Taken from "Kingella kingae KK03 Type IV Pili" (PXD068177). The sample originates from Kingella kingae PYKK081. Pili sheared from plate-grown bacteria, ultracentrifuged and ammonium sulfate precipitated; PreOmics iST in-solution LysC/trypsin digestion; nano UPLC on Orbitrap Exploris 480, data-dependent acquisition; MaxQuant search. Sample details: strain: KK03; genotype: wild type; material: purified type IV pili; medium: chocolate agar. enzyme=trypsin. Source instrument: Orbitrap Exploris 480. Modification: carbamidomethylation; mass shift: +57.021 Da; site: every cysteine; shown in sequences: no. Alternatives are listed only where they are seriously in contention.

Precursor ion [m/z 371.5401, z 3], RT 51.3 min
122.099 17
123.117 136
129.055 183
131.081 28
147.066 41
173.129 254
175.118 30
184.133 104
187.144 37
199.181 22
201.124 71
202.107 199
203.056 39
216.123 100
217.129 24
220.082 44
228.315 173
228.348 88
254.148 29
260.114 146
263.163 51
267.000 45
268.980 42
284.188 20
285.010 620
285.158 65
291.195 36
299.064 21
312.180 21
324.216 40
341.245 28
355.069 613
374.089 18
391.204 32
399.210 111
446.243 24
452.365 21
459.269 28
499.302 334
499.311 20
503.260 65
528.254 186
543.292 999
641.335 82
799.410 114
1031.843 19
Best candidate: SLIGTIESHR 0.99
Modifications: none
Formula: C47H81N15O16
Explained intensity: 17%
Bonds covered: 7 of 9
Source protein: Large ribosomal subunit protein uL30 (rpmD, A0AAX2J222)
Position in protein: 14-23
Peak identities:
122.099 17 none
123.117 136 none
129.055 183 none
131.081 28 none
147.066 41 none
173.129 254 a2
175.118 30 y1
184.133 104 none
187.144 37 none
199.181 22 none
201.124 71 b2
202.107 199 none
203.056 39 none
216.123 100 none
217.129 24 none
220.082 44 none
228.315 173 none
228.348 88 none
254.148 29 none
260.114 146 none
263.163 51 none
267.000 45 none
268.980 42 none
284.188 20 none
285.010 620 none
285.158 65 none
291.195 36 none
299.064 21 none
312.180 21 y2
324.216 40 none
341.245 28 none
355.069 613 none
374.089 18 none
391.204 32 y7-H2O 2+
399.210 111 y3
446.243 24 none
452.365 21 none
459.269 28 none
499.302 334 none
499.311 20 none
503.260 65 none
528.254 186 y4
543.292 999 none
641.335 82 y5
799.410 114 y7
1031.843 19 none